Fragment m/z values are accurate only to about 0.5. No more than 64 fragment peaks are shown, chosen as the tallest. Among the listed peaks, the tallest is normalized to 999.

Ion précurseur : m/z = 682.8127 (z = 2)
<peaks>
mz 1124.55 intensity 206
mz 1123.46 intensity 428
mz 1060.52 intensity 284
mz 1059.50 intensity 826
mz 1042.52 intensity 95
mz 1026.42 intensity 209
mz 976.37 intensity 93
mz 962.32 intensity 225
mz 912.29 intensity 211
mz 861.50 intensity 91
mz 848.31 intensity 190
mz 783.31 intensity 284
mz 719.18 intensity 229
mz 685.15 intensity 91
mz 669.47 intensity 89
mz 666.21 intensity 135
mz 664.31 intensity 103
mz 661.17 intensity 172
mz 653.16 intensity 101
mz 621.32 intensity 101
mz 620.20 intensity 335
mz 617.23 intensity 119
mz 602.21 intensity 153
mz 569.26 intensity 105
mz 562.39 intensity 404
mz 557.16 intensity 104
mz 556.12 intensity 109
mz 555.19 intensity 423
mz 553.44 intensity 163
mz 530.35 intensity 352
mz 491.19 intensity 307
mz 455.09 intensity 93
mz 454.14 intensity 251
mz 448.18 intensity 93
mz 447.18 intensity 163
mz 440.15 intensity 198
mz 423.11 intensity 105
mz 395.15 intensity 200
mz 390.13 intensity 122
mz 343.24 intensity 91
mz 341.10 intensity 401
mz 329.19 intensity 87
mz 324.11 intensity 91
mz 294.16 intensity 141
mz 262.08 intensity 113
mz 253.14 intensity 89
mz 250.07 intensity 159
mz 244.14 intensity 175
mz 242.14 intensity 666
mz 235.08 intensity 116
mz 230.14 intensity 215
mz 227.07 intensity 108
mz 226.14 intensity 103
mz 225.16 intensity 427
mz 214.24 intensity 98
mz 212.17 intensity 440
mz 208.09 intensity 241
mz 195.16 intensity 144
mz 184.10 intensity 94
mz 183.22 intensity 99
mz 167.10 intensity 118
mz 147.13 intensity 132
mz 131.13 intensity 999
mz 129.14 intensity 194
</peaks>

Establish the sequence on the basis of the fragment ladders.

Precursor m/z 682.8127 at 2+ works out to 1363.611 Da neutral mass.

y series (read from the C-terminus; start 19.018, water plus a proton):
y1 147.13: +128.11 = K/Q
y2 294.16: +147.03 = a mass that would fit F, or M(+15.99)
y3 454.14: +159.98 = C(+57.02)
y4 555.19: +101.05 = T
y6 783.31: +228.12 = tentatively D + L/I, or E + V, or M + P, or N + N, order unknown
y7 912.29: +128.98 = E
y8 1026.42: +114.13 = N
y9 1123.46: +97.04 = P
MH+ minus the last y ion: 241.16 = tentatively K/Q + L/I, order unknown

Putting the steps together: [gap 241.16]PNE[gap 228.12]TC[+57.0215][gap 147.03](K/Q). This is not a full sequence.

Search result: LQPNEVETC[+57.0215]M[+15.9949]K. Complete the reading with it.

241.16 = LQ (calculated 241.143)
228.12 = VE (calculated 228.111)
147.03 = M[+15.9949] (calculated 147.035)
The whole peptide comes to 1363.611 Da, against 1363.611 measured.

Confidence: firm
Peaks accounted for: y1-H2O = 129.14; y1 = 147.13; b2-NH3 = 225.16; b2 = 242.14; y2 = 294.16; y3 = 454.14; y3 isotope = 455.09; y4 = 555.19; y4 isotope = 556.12; y9++ = 562.39; b6-NH3 = 664.31; y5-H2O = 666.21; y6 = 783.31; y7 = 912.29; y8 = 1026.42; y9 = 1123.46; y9 isotope = 1124.55